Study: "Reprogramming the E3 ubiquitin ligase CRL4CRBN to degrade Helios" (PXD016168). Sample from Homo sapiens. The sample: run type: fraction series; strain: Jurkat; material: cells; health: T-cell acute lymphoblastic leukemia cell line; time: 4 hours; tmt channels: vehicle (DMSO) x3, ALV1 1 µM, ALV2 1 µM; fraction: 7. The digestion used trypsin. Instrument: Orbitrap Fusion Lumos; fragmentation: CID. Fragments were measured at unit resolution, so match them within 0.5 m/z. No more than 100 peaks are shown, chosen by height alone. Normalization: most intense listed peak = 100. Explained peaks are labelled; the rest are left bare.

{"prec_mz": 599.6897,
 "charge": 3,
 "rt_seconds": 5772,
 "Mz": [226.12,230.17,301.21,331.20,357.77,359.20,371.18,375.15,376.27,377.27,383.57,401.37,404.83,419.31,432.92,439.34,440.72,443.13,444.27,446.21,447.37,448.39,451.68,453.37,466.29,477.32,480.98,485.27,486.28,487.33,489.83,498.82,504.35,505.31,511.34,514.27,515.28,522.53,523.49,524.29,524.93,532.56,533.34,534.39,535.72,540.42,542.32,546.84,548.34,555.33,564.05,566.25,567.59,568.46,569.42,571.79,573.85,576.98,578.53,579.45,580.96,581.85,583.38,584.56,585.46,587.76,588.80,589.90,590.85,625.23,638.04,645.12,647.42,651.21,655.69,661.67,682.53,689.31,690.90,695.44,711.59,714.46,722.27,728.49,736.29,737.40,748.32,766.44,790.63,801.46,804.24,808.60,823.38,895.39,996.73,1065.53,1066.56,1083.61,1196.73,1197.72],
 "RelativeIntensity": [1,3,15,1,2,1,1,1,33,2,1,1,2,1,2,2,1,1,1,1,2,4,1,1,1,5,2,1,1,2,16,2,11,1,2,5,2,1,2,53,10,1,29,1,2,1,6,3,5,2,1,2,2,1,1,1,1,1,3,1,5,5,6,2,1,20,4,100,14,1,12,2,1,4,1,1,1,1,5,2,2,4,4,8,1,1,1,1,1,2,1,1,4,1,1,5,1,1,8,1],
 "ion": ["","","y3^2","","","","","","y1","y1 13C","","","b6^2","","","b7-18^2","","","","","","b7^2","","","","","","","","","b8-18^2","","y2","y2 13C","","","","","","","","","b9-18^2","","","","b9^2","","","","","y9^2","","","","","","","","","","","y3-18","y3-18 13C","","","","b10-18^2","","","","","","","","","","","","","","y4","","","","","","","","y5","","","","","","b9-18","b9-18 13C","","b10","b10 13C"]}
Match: [+229.1629]-LPPEAASTSLPQK[+229.1629] (prob. 90%)
Formula: C75[13C]8H139N17[15N]2O24 | Calculated mass: 1796.0449 Da | Precursor mass error: +1.3 ppm | Matched intensity: 51% | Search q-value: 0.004 | Taxon: Homo sapiens | Observed mass: 1796.047 Da | Residues the ladder does not order: L1-E4